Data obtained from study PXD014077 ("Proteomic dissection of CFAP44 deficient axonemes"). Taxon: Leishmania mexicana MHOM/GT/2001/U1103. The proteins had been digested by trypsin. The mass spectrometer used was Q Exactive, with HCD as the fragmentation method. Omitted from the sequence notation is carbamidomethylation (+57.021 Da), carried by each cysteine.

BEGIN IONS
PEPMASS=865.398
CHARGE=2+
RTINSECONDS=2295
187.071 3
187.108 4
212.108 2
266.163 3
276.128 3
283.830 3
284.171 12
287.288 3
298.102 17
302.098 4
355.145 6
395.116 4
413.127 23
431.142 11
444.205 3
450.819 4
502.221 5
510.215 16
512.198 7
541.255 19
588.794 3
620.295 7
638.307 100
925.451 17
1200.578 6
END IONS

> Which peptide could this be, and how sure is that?
EGEDVFQSSLPPCHK
Posterior probability: 99%

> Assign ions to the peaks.
638.31 → y5
413.13 → b4-H2O
541.26 → y4
298.10 → b3-H2O
925.45 → y8
284.17 → y2
431.14 → b4
512.20 → b5-H2O
355.15 → internal PPC
1200.58 → y10
302.10 → internal GED
444.21 → y3
187.07 → b2
266.16 → y2-H2O

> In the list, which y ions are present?
y2, y3, y4, y5, y8 and y10.

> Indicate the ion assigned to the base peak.
m/z 638.307 = y5; the last 5 residues (PPCHK), charge 1+.